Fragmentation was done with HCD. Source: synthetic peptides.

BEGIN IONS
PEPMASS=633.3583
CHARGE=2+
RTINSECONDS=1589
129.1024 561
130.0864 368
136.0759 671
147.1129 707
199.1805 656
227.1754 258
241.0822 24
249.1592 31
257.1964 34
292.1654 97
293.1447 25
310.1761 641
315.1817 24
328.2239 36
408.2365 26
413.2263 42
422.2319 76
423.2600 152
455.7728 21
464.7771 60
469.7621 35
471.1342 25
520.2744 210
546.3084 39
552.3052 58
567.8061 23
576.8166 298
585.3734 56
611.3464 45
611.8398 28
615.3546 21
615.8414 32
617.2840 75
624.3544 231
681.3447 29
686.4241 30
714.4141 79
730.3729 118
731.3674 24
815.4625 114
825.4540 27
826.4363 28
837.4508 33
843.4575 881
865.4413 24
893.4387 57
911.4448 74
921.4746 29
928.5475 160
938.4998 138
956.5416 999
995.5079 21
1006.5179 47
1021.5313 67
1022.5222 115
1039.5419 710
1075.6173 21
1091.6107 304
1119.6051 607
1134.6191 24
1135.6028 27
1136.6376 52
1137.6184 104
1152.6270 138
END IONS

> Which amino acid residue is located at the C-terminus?
Lysine, written K.

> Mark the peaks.
y1: 147.1129
y2: 310.1761
y3: 423.2600
y4: 552.3052
y5: 681.3447
y6: 837.4508
y7: 938.4998
y8: 1039.5419
y8^2: 520.2744
y9: 1152.6270
y9^2: 576.8166
b2: 227.1754
b3: 328.2239
b5: 585.3734
b6: 714.4141
b7: 843.4575
b7^2: 422.2319
b8: 956.5416
b9: 1119.6051
y1-H2O: 129.1024
y1-NH3: 130.0864
y2-H2O: 292.1654
y7-NH3: 921.4746
y8-H2O: 1021.5313
y8-NH3: 1022.5222
y9-H2O: 1134.6191
y9-NH3: 1135.6028
y9-H2O^2: 567.8061
b7-H2O: 825.4540
b7-NH3: 826.4363
b7-H2O^2: 413.2263
a2: 199.1805
a6: 686.4241
a7: 815.4625
a8: 928.5475
a9: 1091.6107
precursor-H2O^2: 624.3544
immonium Y: 136.0759

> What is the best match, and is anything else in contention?
LLTTREELYK
Probability: 0.99

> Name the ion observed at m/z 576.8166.
The peak at m/z 576.8166 is assigned to y9^2, which represents the last 9 residues (LTTREELYK), charge 2+.

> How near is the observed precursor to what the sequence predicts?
-0.5 ppm, based on a calculated m/z of 633.3586.